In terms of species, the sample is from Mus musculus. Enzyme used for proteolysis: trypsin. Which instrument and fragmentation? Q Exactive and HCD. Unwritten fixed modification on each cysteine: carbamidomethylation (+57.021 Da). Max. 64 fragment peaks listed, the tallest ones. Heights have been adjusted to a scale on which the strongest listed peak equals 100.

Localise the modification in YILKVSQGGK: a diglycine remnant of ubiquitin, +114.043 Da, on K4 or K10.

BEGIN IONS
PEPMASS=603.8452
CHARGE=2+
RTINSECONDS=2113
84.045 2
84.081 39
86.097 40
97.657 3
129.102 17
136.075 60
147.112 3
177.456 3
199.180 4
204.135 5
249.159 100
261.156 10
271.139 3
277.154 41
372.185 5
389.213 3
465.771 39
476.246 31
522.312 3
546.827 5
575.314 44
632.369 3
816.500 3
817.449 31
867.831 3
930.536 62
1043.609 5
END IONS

The modification resides on K4; written in full, YILK(gg)VSQGGK. The evidence from y2 at 204.135, y5 at 476.246 and y6 at 575.314 fits K4 and not K10.

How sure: confident
Fragment matches:
a2: 249.159
y8: 930.536
imm Y: 136.075
y6: 575.314
b2: 277.154
imm L/I: 86.097
y8++: 465.771
imm K-NH3: 84.081
y5: 476.246
y7: 817.449
y1-H2O: 129.102
y3: 261.156
y4-NH3: 372.185
y9: 1043.609
y2: 204.135
b4: 632.369
y9++: 522.312
y1: 147.112
y4: 389.213
imm Q-NH3: 84.045